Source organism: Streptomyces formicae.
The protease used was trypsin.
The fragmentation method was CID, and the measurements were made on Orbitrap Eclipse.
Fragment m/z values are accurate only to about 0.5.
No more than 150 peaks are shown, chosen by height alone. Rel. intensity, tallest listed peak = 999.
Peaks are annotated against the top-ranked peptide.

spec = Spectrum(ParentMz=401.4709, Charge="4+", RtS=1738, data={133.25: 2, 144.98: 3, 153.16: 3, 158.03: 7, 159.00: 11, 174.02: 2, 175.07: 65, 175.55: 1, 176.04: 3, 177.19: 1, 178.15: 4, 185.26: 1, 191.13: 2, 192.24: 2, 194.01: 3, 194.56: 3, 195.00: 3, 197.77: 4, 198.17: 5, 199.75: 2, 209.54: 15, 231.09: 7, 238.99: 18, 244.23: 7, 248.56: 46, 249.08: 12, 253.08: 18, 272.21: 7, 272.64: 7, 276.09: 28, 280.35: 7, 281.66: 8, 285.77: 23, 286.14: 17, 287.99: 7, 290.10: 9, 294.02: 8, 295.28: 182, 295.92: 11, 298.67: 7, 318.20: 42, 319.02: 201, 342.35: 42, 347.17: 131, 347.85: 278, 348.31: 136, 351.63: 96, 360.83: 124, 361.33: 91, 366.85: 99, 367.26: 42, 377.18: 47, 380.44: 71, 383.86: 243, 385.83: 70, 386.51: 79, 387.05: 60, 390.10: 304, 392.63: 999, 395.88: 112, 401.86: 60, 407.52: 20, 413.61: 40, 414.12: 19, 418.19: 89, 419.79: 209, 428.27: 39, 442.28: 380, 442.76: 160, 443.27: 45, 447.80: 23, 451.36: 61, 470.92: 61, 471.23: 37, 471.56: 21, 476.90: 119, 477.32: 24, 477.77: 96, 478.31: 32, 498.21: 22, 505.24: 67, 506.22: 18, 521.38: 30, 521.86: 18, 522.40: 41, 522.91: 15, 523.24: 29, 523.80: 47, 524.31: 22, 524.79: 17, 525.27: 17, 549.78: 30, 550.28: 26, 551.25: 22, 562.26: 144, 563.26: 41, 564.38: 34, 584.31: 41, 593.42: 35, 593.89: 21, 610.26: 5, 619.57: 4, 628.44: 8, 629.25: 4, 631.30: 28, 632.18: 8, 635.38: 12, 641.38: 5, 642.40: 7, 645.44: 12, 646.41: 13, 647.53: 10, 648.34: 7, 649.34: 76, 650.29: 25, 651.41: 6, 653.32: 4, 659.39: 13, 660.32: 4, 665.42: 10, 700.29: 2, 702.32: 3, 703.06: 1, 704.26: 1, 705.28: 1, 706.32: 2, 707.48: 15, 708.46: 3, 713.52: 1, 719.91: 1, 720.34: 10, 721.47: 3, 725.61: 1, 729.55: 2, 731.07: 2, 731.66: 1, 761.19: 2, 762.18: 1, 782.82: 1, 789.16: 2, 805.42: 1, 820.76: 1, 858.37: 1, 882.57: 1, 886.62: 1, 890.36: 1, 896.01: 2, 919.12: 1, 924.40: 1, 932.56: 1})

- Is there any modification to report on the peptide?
  Yes. Modification entry: a TMTpro tag on the N-terminus.

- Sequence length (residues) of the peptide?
  13 residues long.

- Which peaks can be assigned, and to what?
  y1 175.07; y3 347.17; y4 418.19; y5 505.24; y6 562.26; y7 649.34; y8^2 360.83; b5^2 442.28; b6^3 319.02; b7^2 521.38; b7^3 347.85; b8^2 549.78; b8^3 366.85; b9^2 593.42; b9^3 395.88; b10^3 419.79; y7-18 631.30; y8-18^2 351.63; b9-18^3 390.10; y10-18^2 or b12^3 476.90; y5 iso1 506.22; y6 iso1 563.26; y7-18 iso1 632.18; y7 iso1 650.29

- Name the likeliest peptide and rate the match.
  (+304.21)-RATLHASGSAGDR
Conf.: 0.99

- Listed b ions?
  b5, b6, b7, b8, b9 and b10.

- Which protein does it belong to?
  Tail specific protease domain-containing protein (KY5_6575, A0A291QJG1), residues 92 to 104.

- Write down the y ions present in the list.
  y1, y3, y4, y5, y6, y7 and y8.